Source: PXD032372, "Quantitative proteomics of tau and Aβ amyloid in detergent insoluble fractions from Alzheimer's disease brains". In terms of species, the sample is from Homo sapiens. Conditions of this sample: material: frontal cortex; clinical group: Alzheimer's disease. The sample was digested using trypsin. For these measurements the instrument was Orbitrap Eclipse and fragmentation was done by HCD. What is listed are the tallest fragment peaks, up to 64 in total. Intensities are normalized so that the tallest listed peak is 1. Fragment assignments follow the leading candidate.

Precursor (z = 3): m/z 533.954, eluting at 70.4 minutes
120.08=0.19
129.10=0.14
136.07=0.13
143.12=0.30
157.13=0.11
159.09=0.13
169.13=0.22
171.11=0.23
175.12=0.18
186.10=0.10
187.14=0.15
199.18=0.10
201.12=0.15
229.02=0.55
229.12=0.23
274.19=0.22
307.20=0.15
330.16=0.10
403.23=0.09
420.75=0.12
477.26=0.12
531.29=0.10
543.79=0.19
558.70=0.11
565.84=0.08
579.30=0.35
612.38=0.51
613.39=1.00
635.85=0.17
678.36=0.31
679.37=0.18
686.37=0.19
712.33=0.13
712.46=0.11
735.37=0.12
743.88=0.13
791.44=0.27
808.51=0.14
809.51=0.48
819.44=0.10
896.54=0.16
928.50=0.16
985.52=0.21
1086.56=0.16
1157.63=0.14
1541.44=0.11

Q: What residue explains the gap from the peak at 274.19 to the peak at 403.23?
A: The gap is 129.04, which matches glutamate (E), residue mass 129.04.

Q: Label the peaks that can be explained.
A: 579.30 [y_10(2+)], 678.36 [y_5], 791.44 [y_6], 229.12 [b_2], 274.19 [y_2], 985.52 [y_8], 120.08 [immonium F], 686.37 [y_12(2+)], 543.79 [y_9(2+)], 175.12 [y_1], 635.85 [y_11(2+)], 928.50 [y_7], 1086.56 [y_9], 201.12 [a_2], 1157.63 [y_10], 743.88 [y_13(2+)], 735.37 [y_13-17(2+)], 531.29 [y_4], 330.16 [b_3], 403.23 [y_3]

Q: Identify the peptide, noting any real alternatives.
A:
1) LDTLATGHLFQEVR (confidence 99%)